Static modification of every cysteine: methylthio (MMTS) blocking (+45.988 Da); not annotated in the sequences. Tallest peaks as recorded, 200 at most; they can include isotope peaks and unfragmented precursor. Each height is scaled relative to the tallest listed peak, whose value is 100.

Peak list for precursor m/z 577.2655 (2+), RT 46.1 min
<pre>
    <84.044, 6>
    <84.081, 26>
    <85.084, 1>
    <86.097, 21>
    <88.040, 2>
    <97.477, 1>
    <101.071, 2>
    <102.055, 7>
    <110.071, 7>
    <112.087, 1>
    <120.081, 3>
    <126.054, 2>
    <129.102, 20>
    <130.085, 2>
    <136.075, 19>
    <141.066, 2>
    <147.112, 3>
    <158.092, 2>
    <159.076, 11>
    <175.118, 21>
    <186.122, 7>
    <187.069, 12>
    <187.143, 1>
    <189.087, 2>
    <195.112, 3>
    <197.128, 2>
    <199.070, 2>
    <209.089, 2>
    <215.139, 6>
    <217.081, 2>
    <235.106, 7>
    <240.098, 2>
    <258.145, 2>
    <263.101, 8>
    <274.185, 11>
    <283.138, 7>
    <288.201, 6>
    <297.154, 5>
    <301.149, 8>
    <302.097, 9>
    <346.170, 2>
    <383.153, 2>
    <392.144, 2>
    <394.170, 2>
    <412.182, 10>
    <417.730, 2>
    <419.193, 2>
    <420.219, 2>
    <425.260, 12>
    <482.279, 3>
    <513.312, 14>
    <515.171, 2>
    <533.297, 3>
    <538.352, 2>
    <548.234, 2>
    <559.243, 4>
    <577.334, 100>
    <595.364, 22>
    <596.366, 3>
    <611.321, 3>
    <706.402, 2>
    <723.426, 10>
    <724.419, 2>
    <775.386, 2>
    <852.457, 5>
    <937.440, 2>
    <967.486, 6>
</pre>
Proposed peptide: TDYYEVAHR
Estimated probability: 95%
Modifications: none | Chemical formula: C51H72N14O17 | Cleavages seen: 4 of 8 | Protein match: Nuclear protein STH1/NPS1 (STH1, P32597)
Ions assigned:
mz,ion
175.12,y1
482.28,y4
611.32,y5
937.44,y7
217.08,b2
158.09,y1-17
199.07,b2-18
189.09,a2
84.04,E-18 immonium
88.04,D immonium
102.06,E immonium
110.07,H immonium
112.09,R-17 immonium
136.08,Y immonium
Likely interfering peptide: DADEQGIHIR [z=2] - b2 187.07, y2 288.20, b3 302.10, y3 425.26, y5 595.36, y7 852.46, y8 967.49

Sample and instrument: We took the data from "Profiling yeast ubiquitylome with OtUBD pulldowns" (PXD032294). Species: Saccharomyces cerevisiae. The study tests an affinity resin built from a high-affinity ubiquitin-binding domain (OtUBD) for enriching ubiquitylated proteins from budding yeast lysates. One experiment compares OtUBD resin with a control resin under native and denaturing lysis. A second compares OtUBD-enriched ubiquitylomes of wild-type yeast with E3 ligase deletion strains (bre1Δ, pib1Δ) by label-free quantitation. Experimental condition: material: whole cell lysate, affinity pulldown eluate; medium: YPD; time: mid-exponential phase. Proteolytic enzyme: trypsin. Note that the instrument was Q Exactive.